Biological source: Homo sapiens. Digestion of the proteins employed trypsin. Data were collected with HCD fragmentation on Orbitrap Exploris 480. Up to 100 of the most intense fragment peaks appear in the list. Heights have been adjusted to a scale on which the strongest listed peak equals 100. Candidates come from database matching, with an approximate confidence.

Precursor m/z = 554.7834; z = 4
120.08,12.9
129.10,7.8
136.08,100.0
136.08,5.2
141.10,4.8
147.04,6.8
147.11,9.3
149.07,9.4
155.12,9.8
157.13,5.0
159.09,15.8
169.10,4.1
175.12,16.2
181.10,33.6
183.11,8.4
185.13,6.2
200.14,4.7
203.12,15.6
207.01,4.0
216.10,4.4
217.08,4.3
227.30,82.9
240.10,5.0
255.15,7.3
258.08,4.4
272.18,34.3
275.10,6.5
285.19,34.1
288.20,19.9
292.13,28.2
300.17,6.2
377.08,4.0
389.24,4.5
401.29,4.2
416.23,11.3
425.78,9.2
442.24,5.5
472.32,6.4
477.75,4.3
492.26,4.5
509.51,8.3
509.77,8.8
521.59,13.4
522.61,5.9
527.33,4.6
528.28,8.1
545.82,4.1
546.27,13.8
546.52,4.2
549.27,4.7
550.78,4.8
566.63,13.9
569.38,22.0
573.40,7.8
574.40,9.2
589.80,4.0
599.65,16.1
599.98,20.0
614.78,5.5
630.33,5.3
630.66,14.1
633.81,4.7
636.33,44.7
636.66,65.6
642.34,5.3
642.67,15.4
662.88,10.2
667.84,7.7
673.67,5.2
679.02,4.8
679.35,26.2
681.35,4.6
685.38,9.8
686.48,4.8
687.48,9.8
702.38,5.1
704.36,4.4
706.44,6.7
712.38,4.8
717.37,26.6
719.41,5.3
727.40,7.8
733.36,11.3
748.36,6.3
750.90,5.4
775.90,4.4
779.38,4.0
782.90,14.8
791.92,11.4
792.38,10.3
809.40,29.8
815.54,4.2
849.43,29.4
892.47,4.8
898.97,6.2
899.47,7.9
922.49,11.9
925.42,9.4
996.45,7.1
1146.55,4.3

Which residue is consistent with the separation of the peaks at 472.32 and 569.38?
A difference of 97.06 is observed; it matches proline (P), residue mass 97.05.

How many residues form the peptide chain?
Residue count: 18.

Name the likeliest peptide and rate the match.
1. YQQVDEEFLRSDHPAILR (99%)

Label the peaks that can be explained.
136.08 is immonium Y | 285.19 is y5++ | 849.43 is y14++ | 292.13 is b2+ | 569.38 is y5+ | 599.98 is y15+++ isotope | 288.20 is y2+ | 175.12 is y1+ | 599.65 is y15+++ | 566.63 is y14+++ | 120.08 is immonium F | 791.92 is y13++ | 662.88 is y11++ | 528.28 is y13+++ | 899.47 is y15++ isotope | 727.40 is y12++ | 706.44 is y6+ | 275.10 is b2-NH3+ | 472.32 is y4+ | 898.97 is y15++ | 642.34 is y16+++ | 401.29 is y3+
Likely co-fragmented peptide: WIQEYLEK [z=2] - 147.11 is y1+ | 300.17 is b2+ | 389.24 is y3+ | 681.35 is y5+ | 809.40 is y6+ | 922.49 is y7+